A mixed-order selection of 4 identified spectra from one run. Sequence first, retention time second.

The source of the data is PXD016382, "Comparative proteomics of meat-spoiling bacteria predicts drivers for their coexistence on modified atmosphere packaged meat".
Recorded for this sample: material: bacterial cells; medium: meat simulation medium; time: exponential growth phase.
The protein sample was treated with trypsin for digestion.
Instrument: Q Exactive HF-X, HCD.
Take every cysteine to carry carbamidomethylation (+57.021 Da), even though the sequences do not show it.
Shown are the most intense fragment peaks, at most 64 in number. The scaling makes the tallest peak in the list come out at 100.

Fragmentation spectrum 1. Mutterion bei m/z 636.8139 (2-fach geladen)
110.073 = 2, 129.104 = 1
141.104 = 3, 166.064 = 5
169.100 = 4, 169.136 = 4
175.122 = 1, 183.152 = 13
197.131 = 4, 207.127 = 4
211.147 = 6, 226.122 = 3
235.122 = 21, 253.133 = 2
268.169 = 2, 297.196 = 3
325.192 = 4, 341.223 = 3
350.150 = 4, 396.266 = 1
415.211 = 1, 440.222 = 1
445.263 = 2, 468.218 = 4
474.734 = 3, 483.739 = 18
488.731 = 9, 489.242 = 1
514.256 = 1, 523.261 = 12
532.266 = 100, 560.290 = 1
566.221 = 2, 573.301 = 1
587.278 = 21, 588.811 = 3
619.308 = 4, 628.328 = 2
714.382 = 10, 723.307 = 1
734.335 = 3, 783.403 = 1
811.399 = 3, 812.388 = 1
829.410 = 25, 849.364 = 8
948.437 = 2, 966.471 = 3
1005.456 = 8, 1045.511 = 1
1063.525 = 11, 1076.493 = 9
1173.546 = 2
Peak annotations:
175.122,y1 +R
619.308,y5
734.335,y6 +D
849.364,y7 +D
948.437,y8 +V
1005.456,y9 +G
1076.493,y10 +A
1173.546,y11 +P
587.278,y11 2+
197.131,b2 +VP
268.169,b3 +A
325.192,b4 +G
169.136,a2
297.196,a4
Putative peptide: VPAGVDDGQQMR
P(correct): 99%
Eluted at 30.6 min

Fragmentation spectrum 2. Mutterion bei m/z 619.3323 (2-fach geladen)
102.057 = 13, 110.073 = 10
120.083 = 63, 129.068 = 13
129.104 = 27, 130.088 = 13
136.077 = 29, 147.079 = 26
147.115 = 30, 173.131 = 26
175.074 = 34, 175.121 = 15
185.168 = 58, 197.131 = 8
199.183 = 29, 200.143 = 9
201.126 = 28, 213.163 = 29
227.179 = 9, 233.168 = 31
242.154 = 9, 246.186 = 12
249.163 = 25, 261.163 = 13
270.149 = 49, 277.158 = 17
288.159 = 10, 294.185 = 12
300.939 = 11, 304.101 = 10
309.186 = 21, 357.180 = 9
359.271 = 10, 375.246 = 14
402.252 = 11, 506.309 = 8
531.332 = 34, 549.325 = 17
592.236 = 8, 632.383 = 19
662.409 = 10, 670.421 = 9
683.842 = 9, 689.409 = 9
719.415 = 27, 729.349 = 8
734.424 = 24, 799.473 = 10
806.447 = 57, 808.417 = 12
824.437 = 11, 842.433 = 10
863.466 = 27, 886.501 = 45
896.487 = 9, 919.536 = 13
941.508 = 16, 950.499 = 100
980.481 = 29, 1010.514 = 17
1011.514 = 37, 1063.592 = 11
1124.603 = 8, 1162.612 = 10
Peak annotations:
147.115,y1 +K
246.186,y2 +V
359.271,y3 +I
506.309,y4 +M(ox)
734.424,y6 +DL
863.466,y7 +E
950.499,y8 +S
1063.592,y9 +I
175.074,b2 +SS
288.159,b3 +I
129.104,y1-H2O
130.088,y1-NH3
670.421,y6-CH4SO
799.473,y7-CH4SO
886.501,y8-CH4SO
270.149,b3-H2O
357.180,b4-H2O
147.079,a2
102.057,imm. E
Putative peptide: SSISEDLM(ox)IVK
P(correct): 99%
Eluted at 48.4 min

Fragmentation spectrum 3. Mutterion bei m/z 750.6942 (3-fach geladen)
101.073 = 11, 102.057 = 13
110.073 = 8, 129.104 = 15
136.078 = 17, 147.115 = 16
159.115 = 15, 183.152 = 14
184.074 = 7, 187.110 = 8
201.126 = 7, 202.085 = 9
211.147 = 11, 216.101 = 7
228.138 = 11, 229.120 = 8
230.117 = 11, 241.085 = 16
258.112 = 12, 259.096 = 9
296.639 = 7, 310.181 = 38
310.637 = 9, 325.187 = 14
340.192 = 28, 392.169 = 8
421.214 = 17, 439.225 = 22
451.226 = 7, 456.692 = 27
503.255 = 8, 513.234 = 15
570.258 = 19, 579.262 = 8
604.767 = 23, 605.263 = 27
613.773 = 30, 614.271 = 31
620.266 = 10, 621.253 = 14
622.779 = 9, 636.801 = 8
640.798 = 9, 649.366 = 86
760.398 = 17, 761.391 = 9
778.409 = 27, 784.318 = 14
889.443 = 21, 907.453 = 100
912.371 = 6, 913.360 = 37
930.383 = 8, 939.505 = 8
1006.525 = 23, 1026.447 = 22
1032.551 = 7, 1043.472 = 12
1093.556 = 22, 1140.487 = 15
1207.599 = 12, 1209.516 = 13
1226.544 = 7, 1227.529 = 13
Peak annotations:
147.115,y1 +K
310.181,y2 +Y
439.225,y3 +E
649.366,y5 +PI
325.187,y5 2+
778.409,y6 +E
907.453,y7 +E
1006.525,y8 +V
1093.556,y9 +S
1207.599,y10 +N
258.112,b2 +QE
930.383,b7
1043.472,b8 +L
579.262,b9 2+ +N
622.779,b10 2+ +S
129.104,y1-H2O
421.214,y3-H2O
760.398,y6-H2O
889.443,y7-H2O
241.085,b2-NH3
620.266,b5-H2O
621.253,b5-NH3
310.637,b5-H2O 2+
784.318,b6-NH3
392.169,b6-H2O 2+
912.371,b7-H2O
913.360,b7-NH3
456.692,b7-H2O 2+
1026.447,b8-NH3
513.234,b8-H2O 2+
1140.487,b9-NH3
570.258,b9-H2O 2+
1226.544,b10-H2O
1227.529,b10-NH3
613.773,b10-H2O 2+
614.271,b10-NH3 2+
101.073,a1
230.117,a2
159.115,int SV-CO
183.152,int PI-CO
184.074,int NS-H2O
187.110,int SV
201.126,int VE-CO
202.085,int NS
211.147,int PI
228.138,int LN
229.120,int VE
259.096,int EE
340.192,int EPI
503.255,int PIEY
102.057,imm. E
110.073,imm. H
136.078,imm. Y
Putative peptide: QEGWHYELNSVEEPIEYK
P(correct): 99%
Eluted at 49.5 min

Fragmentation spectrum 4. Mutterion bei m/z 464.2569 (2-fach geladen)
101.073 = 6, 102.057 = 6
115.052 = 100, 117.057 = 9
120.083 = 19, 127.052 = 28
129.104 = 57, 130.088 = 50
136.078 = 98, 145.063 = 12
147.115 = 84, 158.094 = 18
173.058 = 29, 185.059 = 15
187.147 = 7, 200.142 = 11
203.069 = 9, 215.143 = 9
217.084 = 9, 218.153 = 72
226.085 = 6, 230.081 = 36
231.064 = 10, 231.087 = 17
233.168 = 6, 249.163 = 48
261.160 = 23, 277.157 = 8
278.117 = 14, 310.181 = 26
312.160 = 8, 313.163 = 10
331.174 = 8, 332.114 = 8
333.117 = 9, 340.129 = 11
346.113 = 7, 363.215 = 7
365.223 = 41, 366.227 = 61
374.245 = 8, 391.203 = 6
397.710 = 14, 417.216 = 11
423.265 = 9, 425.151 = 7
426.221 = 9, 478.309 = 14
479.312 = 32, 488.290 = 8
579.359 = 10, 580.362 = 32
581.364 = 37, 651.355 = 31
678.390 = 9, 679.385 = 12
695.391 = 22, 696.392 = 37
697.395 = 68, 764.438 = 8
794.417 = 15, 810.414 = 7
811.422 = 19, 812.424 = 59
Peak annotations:
147.115,y1 +K
261.160,y2 +N
374.245,y3 +I
488.290,y4 +N
651.355,y5 +Y
764.438,y6 +L
277.157,b2 +YL
129.104,y1-H2O
130.088,y1-NH3
249.163,a2
391.203,int LYN
136.078,imm. Y
Putative peptide: YLYNINK
P(correct): 99%
Eluted at 38.3 min